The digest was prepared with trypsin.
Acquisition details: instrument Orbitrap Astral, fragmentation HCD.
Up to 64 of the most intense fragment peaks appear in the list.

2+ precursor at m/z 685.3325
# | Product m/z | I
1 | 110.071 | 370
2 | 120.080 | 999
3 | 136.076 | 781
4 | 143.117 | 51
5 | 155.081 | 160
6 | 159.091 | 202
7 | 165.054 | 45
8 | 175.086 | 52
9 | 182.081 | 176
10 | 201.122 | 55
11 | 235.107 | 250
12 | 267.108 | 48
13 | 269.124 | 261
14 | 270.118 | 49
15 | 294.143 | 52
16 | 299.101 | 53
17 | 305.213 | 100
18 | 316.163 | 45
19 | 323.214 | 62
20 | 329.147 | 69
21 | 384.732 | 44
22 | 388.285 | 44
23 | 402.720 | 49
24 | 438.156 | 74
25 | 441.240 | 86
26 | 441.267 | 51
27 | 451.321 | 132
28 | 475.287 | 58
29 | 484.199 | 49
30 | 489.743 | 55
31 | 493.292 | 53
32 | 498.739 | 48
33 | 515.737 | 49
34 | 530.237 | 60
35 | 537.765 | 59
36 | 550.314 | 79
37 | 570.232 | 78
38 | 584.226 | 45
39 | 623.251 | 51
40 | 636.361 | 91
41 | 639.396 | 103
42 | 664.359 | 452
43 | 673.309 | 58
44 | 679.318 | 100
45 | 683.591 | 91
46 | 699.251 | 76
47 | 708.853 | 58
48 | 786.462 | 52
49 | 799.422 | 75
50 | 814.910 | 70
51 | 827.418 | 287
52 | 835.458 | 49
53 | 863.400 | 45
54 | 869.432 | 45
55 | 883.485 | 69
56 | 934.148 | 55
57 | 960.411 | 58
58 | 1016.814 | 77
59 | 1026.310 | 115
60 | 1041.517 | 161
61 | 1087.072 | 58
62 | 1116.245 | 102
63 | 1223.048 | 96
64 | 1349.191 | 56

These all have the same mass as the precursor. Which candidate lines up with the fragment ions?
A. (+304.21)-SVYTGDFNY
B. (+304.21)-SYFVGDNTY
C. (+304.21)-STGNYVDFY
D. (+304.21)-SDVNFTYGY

(C)
Totals of matched b and y ions: 1 for A, 1 for B, 7 for C and 2 for D.

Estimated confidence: firm
Matched peaks:
182.081 y1
329.147 y2
493.292 b2
550.314 b3
664.359 b4
827.418 b5
1041.517 b7
960.411 y8-H2O
475.287 b2-H2O
636.361 a4
799.422 a5
120.080 imm F
136.076 imm Y
305.213 cleaved tag